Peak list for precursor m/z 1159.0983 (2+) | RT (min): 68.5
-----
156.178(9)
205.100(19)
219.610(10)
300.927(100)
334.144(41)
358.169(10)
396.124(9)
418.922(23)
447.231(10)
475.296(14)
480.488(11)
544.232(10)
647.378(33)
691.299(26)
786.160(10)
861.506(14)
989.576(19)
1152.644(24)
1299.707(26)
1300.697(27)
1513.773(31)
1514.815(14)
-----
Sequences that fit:
1. FGEIEDIDVFYQTIATTVQK - high, 99%
Mods: none | Calculated mass: 2316.1525 Da | Bonds covered: 10 of 19 | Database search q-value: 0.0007 | Taxon: Carnobacterium divergens | Observed mass: 2316.182 Da | Residues whose order the peaks leave open: F1-G2, E5-D6, I7-V9, T13-I14, A15-T16, T17-K20
Fragment ions:
475.296	y4
647.378	y6
861.506	y8
989.576	y9
1152.644	y10
1299.707	y11
205.100	b2
334.144	b3
447.231	b4
691.299	b6

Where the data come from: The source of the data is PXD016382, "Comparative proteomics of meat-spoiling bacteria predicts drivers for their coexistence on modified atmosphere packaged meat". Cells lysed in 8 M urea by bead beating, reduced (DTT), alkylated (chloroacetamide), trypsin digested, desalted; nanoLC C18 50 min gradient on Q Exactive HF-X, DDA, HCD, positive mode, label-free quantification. Recorded for this sample: material: bacterial cells; medium: meat simulation medium; time: exponential growth phase. enzyme=trypsin. Mass spectrometer: Q Exactive HF-X. Fragmentation method: HCD.